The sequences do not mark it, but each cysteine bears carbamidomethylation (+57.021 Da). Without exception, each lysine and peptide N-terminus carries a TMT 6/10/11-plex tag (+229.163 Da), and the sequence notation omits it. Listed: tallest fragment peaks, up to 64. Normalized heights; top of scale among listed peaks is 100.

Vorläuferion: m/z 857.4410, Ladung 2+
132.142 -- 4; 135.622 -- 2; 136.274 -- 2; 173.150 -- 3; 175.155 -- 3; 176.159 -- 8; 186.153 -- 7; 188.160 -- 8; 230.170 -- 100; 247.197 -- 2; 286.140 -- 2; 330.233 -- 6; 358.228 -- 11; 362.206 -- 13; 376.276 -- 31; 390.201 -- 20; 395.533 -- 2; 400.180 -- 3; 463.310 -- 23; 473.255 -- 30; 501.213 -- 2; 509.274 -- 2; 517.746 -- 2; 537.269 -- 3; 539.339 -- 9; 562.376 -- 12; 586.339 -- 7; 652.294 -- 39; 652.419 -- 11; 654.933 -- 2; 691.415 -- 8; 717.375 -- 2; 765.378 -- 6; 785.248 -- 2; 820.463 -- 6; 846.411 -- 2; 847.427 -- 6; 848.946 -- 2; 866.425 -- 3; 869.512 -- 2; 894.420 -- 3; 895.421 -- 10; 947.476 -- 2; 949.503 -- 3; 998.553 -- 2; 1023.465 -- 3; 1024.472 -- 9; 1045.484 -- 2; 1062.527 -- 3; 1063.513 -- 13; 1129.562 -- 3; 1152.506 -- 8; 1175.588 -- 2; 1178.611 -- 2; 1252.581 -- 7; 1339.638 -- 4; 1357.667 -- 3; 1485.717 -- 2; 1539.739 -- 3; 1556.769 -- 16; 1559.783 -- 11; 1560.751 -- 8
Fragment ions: 230.170 -> cleaved tag, 362.206 -> a1, 376.276 -> y1, 390.201 -> b1, 463.310 -> y2, 509.274 -> a2, 537.269 -> b2, 562.376 -> y3, 652.294 -> b3, 691.415 -> y4, 765.378 -> b4, 820.463 -> y5, 866.425 -> a5, 894.420 -> b5, 949.503 -> y6, 1023.465 -> b6, 1152.506 -> b7
Peptide call: CFDIEEEVSK
Posterior probability: 99%
Alternatives: none found
Modifications: only the fixed ones
Calculated monoisotopic mass: 1712.8697 Da
Cleavages seen: 9 of 9
Source protein: Serine/threonine-protein kinase TBK1 (TBK1, Q9UHD2)
Organism: Homo sapiens
Precursor neutral mass: 1712.867 Da
Specificity: one end was not made by the enzyme

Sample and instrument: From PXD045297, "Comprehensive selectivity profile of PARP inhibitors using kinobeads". The sample was obtained from Homo sapiens. The sample: material: lysate mix of HEK293, K-562, HepG2 cells and placenta; method: kinobeads pull-down, TMT labelled. Proteolytic enzyme: trypsin.